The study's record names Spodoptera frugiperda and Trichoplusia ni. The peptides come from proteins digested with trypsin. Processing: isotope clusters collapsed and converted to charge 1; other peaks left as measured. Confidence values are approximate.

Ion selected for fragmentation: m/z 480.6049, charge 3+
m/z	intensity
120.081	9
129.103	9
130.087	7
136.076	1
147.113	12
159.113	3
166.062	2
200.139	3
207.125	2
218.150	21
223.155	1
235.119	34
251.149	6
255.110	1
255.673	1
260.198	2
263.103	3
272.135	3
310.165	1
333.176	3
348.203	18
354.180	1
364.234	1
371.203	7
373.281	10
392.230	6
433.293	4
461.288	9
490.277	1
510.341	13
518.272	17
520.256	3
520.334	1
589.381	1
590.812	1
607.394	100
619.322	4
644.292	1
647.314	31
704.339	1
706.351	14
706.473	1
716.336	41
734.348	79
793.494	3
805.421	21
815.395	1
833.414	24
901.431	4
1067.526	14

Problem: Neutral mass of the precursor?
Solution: It is 1438.793 Da, since (m/z − 1.00728) × 3 gives that value.

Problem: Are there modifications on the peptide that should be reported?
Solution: No, none to report.

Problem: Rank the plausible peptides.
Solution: DRVFESVPHLIK, 99%

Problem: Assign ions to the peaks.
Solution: 120.081 = immonium F, 129.103 = y1-H2O, 130.087 = y1-NH3, 147.113 = y1, 207.125 = internal-PH-CO, 223.155 = internal-HL-CO, 235.119 = internal-PH, 251.149 = internal-HL, 255.110 = b2-NH3, 255.673 = y4^2, 260.198 = y2, 272.135 = b2, 348.203 = internal-PHL, 354.180 = b3-NH3, 364.234 = internal-HLI, 371.203 = b3, 373.281 = y3, 461.288 = internal-PHLI, 490.277 = a4, 510.341 = y4, 518.272 = b4, 590.812 = b10^2, 607.394 = y5, 619.322 = a5, 647.314 = b5, 706.351 = a6, 716.336 = b6-H2O, 734.348 = b6, 793.494 = y7, 805.421 = a7, 833.414 = b7, 1067.526 = b9

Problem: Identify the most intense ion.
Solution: Peak m/z 607.394 -> y5: the last 5 residues (PHLIK), charge 1+.

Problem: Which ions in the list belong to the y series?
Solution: y1, y2, y3, y4, y5 and y7.

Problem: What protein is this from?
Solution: SHC-transforming protein 1 (LOC118273746, A0A9R0DYA2, Spodoptera frugiperda), residues 383 to 394; number of other genes with the same peptide: 1.

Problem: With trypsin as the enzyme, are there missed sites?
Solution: The number of missed sites is 1: after R2.